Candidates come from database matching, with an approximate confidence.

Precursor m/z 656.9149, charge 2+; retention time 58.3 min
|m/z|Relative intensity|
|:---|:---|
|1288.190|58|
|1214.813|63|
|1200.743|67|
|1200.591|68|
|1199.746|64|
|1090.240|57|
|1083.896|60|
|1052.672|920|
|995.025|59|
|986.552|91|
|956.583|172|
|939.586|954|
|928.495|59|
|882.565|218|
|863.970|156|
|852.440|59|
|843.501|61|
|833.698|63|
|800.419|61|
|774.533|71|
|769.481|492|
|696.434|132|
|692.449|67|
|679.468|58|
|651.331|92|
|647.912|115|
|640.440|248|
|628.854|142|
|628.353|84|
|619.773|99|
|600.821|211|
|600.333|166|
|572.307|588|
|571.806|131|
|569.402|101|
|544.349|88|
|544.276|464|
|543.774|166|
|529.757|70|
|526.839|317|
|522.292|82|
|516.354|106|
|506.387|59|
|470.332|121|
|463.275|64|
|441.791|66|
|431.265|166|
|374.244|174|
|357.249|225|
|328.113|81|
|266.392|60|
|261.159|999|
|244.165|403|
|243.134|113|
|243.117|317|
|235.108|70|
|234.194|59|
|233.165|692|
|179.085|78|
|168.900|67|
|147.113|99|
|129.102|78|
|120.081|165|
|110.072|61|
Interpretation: LFLGLEAVILPK (0.99)
Molecular formula: C65H109N13O15
Precursor mass error: -1.0 ppm
Explained intensity: 62%
Order not fixed by the main ion series: none
Peaks accounted for: y(1) +K 147.113, y(2) +P 244.165, y(3) +L 357.249, y(4) +I 470.332, y(5) +V 569.402, y(6) +A 640.440, y(7) +E 769.481, y(8) +L 882.565, y(8)²⁺ 441.791, y(9) +G 939.586, y(10) +L 1052.672, y(10)²⁺ 526.839, y(11) +F 1199.746, b(2) +LF 261.159, b(3) +L 374.244, b(4) +G 431.265, b(5) +L 544.349, b(8) +EAV 843.501, b(9) +I 956.583, y(1)-H2O 129.102, a(2) 233.165, a(5) 516.354, parent-H2O²⁺ 647.912, internal LE 243.134, imm F 120.081, y(11) isotope 1200.743

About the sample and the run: Recorded for this sample: run type: standard. The spectra were recorded with HCD fragmentation. These are synthetic peptides, not a digest.